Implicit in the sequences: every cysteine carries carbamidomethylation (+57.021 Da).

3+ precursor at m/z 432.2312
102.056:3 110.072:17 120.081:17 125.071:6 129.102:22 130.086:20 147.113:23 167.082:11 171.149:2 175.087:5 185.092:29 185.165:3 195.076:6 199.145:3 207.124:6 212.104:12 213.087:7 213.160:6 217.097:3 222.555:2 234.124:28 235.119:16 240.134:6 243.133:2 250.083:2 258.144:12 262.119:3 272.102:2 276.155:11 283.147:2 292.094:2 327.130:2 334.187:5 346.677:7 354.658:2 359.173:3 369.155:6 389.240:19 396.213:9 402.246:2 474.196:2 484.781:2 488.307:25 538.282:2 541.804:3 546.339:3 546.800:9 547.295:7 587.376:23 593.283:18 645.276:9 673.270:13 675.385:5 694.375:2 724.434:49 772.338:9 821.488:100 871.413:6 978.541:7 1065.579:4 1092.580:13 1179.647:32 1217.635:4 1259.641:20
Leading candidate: DPNFPHVVLEK
Conf.: firm, 99%
Mods: none; Elemental formula: C60H91N15O17; Calculated monoisotopic mass: 1293.6717 Da; Explained intensity: 77%; Backbone bonds with an ion: 10 of 10; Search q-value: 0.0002; Protein match: OPT oligopeptide transporter (SMACR_03063, A0A8S8ZU29); Location: 90-100; Species: Sordaria macrospora; Neutral mass: 1293.672 Da
Identified fragments:
  147.11 y1
  276.16 y2
  389.24 y3
  488.31 y4
  587.38 y5
  724.43 y6
  821.49 y7
  484.78 y8^2+
  541.80 y9^2+
  1179.65 y10
  213.09 b2
  327.13 b3
  474.20 b4
  354.66 b6^2+
  129.10 y1-18
  130.09 y1-17
  258.14 y2-18
  402.25 y7-18^2+
  1065.58 y9-17
  195.08 b2-18
  185.09 a2
  171.15 int VV-28
  185.17 int VL-28
  199.15 int VV
  207.12 int PH-28
  212.10 int PN
  213.16 int VL
  234.12 int NF-28
  235.12 int PH
  243.13 int LE
  262.12 int NF
  334.19 int PHV
  359.17 int PNF
  546.34 int PHVVL
  593.28 int PNFPH
  675.39 int PHVVLE
  102.06 Imm-E
  110.07 Imm-H
  120.08 Imm-F

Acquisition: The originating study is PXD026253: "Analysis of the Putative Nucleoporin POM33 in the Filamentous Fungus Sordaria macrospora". Biological source: Sordaria macrospora. Experimental condition: material: mycelium; medium: biomalt maize medium (BMM), liquid; time: 3 days growth; extract: anti-TagRFP-T pulldown, in-gel tryptic digest. Proteins were digested with trypsin. Spectra were acquired on Q Exactive HF. Fragment peaks have been charge-reduced to 1+ wherever their charge could be determined.